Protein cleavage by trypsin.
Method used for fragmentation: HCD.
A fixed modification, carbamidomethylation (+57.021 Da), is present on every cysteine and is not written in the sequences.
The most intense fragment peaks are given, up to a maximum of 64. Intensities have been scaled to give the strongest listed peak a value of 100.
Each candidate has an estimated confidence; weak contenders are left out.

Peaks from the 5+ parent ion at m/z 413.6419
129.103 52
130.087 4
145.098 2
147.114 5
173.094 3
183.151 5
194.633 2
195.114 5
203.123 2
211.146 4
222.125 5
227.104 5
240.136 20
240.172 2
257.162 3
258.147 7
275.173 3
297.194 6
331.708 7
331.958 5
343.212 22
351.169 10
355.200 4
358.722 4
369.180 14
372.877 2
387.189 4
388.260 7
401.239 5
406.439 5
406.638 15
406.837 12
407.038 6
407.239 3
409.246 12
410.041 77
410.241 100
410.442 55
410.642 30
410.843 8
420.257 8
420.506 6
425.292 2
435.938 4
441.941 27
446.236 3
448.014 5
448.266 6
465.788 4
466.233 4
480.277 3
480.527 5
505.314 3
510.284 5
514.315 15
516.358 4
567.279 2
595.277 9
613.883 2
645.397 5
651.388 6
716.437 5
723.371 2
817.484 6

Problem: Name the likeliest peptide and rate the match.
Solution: EKEPEKPAKPLTAEKLQK
Match confidence: very strong, 99%

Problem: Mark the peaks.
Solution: 410.241 precursor-NH3^5, 410.041 precursor-H2O^5, 410.442 precursor-NH3^5 isotope, 129.103 y1-H2O+, 410.642 precursor-NH3^5 2nd isotope, 441.941 y12+++, 343.212 y9+++, 240.136 b2-H2O+, 514.315 y9++, 369.180 b3-H2O+, 409.246 y7++, 595.277 b5-H2O+, 410.843 precursor-NH3^5 3rd isotope, 258.147 b2+, 388.260 y3+, 817.484 y7+, 651.388 internal PEKPAK, 297.194 internal KPA, 716.437 y6+, 183.151 internal PL-CO, 147.114 y1+, 510.284 b9-H2O++, 227.104 internal EP, 645.397 y5+, 355.200 internal KEP, 465.788 y8++, 130.087 y1-NH3+, 358.722 y6++, 387.189 b3+, 466.233 b4-H2O+, 516.358 y4+, 211.146 internal PL, 505.314 y9-H2O++, 257.162 y2-H2O+, 446.236 b8-H2O++, 275.173 y2+, 173.094 internal TA, 425.292 internal KPAK, 613.883 y11++, 145.098 internal TA-CO, 723.371 b6-H2O+, 194.633 y3++

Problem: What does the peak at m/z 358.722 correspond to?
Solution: The ion at m/z 358.722 is y6++, corresponding to the last 6 residues (AEKLQK), charge 2+.